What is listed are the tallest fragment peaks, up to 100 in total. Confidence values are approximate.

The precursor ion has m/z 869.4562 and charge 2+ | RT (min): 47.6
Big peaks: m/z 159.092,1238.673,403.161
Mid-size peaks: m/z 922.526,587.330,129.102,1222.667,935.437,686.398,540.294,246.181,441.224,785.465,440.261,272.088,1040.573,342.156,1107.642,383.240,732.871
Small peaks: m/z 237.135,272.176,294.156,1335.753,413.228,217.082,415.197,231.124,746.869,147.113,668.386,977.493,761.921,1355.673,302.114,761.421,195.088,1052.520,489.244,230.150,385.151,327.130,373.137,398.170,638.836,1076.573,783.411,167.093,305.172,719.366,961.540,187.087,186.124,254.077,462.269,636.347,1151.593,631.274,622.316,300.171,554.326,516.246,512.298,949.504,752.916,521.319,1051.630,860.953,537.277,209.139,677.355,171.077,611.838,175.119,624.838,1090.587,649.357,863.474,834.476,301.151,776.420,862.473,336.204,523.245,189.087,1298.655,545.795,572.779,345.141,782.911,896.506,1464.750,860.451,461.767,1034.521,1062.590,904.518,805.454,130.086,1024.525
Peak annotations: 147.11 -> y1 +K, 246.18 -> y2 +V, 383.24 -> y3 +H, 440.26 -> y4 +G, 587.33 -> y5 +F, 686.40 -> y6 +V, 785.47 -> y7 +V, 922.53 -> y8 +H, 461.77 -> y8^2+, 1107.64 -> y10 +GK, 554.33 -> y10^2+, 1222.67 -> y11 +D, 611.84 -> y11^2+, 1335.75 -> y12 +L, 668.39 -> y12^2+, 761.42 -> y13^2+ +W, 217.08 -> b2 +TD, 403.16 -> b3 +W, 516.25 -> b4 +L, 631.27 -> b5 +D, 1052.52 -> b9, 1151.59 -> b10 +V, 1298.66 -> b11 +F, 1355.67 -> b12 +G, 746.87 -> b13^2+ +H, 129.10 -> y1-18, 130.09 -> y1-17, 385.15 -> b3-18, 935.44 -> b8-18, 189.09 -> a2, 1024.53 -> a9, 860.45 -> parent-18^2+, 167.09 -> int(GH-28), 186.12 -> int(GK), 195.09 -> int(GH), 209.14 -> int(HV-28), 237.14 -> int(HV), 272.18 -> int(WL-28), 294.16 -> int(GHV), 300.17 -> int(WL), 301.15 -> int(DGK), 302.11 -> int(DW), 336.20 -> int(HVV), 342.16 -> int(FGH), 415.20 -> int(DWL), 441.22 -> int(VFGH), 159.09 -> immonium W, 761.92 -> y13^2+ isotope, 860.95 -> parent-18^2+ isotope
Best match: TDWLDGKHVVFGHVK
Estimated confidence: high
Mods: none
Formula: C81H120N22O21
Theoretical neutral mass: 1736.8998 Da
Matched intensity: 65%
Bond coverage: 12 of 14
Protein match: Peptidyl-prolyl cis-trans isomerase F, mitochondrial (PPIF, P30405)
Observed mass: 1736.898 Da
Residues the ladder does not order: T1-D2, G6-K7

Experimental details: The sample is from Homo sapiens. The proteins had been digested by trypsin. The spectra were recorded with HCD fragmentation.